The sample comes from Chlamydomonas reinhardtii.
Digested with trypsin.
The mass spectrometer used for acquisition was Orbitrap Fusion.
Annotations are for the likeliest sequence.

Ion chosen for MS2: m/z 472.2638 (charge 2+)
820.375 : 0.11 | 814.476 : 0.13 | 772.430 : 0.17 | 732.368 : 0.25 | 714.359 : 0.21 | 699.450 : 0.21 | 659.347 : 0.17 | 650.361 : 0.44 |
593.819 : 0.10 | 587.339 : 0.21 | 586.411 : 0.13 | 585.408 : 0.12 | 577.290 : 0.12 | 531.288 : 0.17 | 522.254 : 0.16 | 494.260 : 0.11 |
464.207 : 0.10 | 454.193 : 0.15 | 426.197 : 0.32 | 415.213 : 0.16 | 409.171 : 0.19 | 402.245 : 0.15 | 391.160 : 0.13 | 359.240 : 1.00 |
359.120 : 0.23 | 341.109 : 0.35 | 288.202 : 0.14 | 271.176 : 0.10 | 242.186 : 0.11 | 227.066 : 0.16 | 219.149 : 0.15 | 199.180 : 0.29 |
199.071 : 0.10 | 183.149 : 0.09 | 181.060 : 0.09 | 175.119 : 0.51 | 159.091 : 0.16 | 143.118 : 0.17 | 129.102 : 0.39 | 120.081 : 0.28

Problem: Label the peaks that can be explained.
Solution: y1 (175.119); b2-H2O (227.066); y2-NH3 (271.176); y2 (288.202); b3-H2O (341.109); b3 (359.120); y3 (359.240); b4-H2O (454.193); y5 (585.408); y6 (699.450); y7 (814.476)

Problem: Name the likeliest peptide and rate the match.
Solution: EDNIIALR
Probability correct: 0.99

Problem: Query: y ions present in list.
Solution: y1, y2, y3, y5, y6 and y7.

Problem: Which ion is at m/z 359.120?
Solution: That peak, m/z 359.120, is b3: the first 3 residues (EDN), charge 1+.